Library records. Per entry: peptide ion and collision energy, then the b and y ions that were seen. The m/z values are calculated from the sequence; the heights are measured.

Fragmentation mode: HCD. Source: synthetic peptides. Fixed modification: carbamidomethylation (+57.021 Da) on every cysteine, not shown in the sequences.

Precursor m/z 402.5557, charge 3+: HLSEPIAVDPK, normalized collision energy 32
147.113	31	y1
244.166	100	y2
251.150	34	b2
282.642	2	b5 2+
338.182	6	b3
359.193	6	y3
458.261	5	y4
467.225	59	b4
529.298	29	y5
564.278	9	b5
642.382	2	y6
677.362	4	b6
748.399	2	b7

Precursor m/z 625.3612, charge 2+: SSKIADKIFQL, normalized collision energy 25
132.102	5	y1
175.071	7	b2
260.160	41	y2
303.166	43	b3
407.229	28	y3
416.250	74	b4
422.250	2	b8 2+
487.287	29	b5
495.785	6	b9 2+
520.313	6	y4
538.329	78	y9 2+
559.814	100	b10 2+
581.845	14	y10 2+
602.314	22	b6
648.408	17	y5
730.409	11	b7
763.435	25	y6
834.472	83	y7
843.493	33	b8
947.556	53	y8
990.562	37	b9
1075.651	4	y9
1118.620	3	b10

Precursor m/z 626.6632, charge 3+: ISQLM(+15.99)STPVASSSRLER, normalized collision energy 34
175.119	26	y1
201.123	8	b2
304.162	1	y2
329.182	16	b3
374.209	2	y6 2+
417.246	2	y3
417.725	3	y7 2+
442.266	3	b4
453.244	5	y8 2+
502.778	3	y9 2+
551.304	87	y10 2+
589.301	3	b5
601.828	30	y11 2+
645.344	100	y12 2+
718.862	87	y13 2+
747.411	1	y6
775.404	64	y14 2+
834.443	3	y7
839.433	12	y15 2+
874.434	6	b8
882.949	24	y16 2+
905.480	2	y8
1101.601	5	y10
1289.681	2	y12

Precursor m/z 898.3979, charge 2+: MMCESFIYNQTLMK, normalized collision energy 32
147.113	18	y1
263.088	39	b2
278.153	33	y2
391.237	23	y3
423.119	41	b3
492.285	39	y4
552.161	8	b4
620.344	20	y5
639.194	5	b5
734.387	46	y6
767.357	2	y12 2+
786.262	4	b6
897.450	100	y7
1010.534	54	y8
1157.602	31	y9
1244.634	46	y10
1373.677	19	y11
1533.708	19	y12

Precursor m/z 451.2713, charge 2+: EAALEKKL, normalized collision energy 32
132.102	65	y1
201.087	55	b2
260.197	100	y2
272.124	25	b3
315.713	44	y5 2+
351.231	59	y6 2+
385.208	8	b4
385.724	51	b7 2+
386.750	37	y7 2+
388.292	86	y3
514.251	5	b5
517.334	94	y4
630.419	69	y5
642.346	8	b6
701.456	83	y6
770.441	49	b7
772.493	20	y7

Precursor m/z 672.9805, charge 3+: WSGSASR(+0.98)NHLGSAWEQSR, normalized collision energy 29
175.119	5	y1
262.151	3	y2
274.119	40	b2
390.210	15	y3
489.209	4	b5
519.252	23	y4
585.786	11	y10 2+
642.808	37	y11 2+
705.331	25	y5
721.350	6	y12 2+
764.866	43	y13 2+
776.369	17	y6
800.385	32	y14 2+
843.901	26	y15 2+
863.401	24	y7
872.411	100	y16 2+
915.927	98	y17 2+
920.422	85	y8
1033.506	21	y9
1170.565	15	y10
1284.608	18	y11

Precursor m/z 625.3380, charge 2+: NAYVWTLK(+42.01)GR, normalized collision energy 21
175.119	2	y1
186.087	19	b2
232.140	12	y2
349.151	65	b3
401.732	2	y6 2+
402.246	13	y3
448.219	42	b4
451.266	1	y7 2+
515.330	13	y4
532.798	16	y8 2+
568.317	2	y9 2+
616.378	27	y5
634.298	9	b5
735.346	5	b6
802.457	100	y6
848.430	2	b7
901.525	58	y7
1018.536	5	b8
1064.589	29	y8

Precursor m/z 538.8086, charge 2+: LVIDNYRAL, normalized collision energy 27
132.102	1	y1
203.139	2	y2
213.160	65	b2
326.244	5	b3
359.240	4	y3
432.732	20	y7 2+
441.271	2	b4
473.261	1	b8 2+
482.267	3	y8 2+
522.303	6	y4
636.346	16	y5
751.373	44	y6
864.457	100	y7
874.478	2	b7
963.526	7	y8

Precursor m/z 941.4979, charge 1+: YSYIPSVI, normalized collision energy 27
231.170	10	y2
251.103	4	b2
318.202	3	y3
414.166	32	b3
415.255	100	y4
527.250	8	b4
528.339	5	y5
624.303	1	b5
810.403	2	b7

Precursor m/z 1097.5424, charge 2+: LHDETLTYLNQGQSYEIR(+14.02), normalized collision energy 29
189.135	20	y1
251.150	80	b2
302.219	32	y2
366.177	29	b3
431.261	7	y3
495.220	26	b4
594.325	7	y4
596.267	35	b5
681.357	24	y5
709.352	50	b6
810.399	46	b7
866.437	39	y7
973.463	53	b8
994.495	30	y8
1041.000	31	y17 2+
1086.547	38	b9
1108.538	100	y9
1200.589	7	b10
1221.622	87	y10
1328.648	21	b11
1384.686	75	y11
1385.670	57	b12
1485.733	77	y12
1598.817	20	y13
1699.865	22	y14
1828.908	9	y15
1943.935	10	y16

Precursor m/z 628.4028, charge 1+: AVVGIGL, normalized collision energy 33
171.113	39	b2
189.123	26	y2
270.181	26	b3
302.207	11	y3
327.203	100	b4
359.229	10	y4
440.287	14	b5
458.297	17	y5
497.308	4	b6

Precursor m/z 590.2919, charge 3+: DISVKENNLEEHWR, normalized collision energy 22
229.118	20	b2
677.829	20	y10 2+
756.342	20	y5
770.879	100	y12 2+

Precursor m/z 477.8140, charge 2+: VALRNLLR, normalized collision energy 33
171.113	17	b2
175.119	100	y1
288.203	9	y2
401.287	5	y3
428.280	5	y7 2+
440.298	4	b4
515.330	21	y4
554.341	13	b5
667.425	26	b6
780.509	43	b7

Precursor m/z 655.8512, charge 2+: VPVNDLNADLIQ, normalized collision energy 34
147.076	100	y1
197.128	5	b2
260.160	21	y2
296.197	2	b3
410.240	3	b4
525.267	8	b5
638.351	7	b6
752.394	9	b7
823.431	6	b8
938.458	44	b9
1051.542	8	b10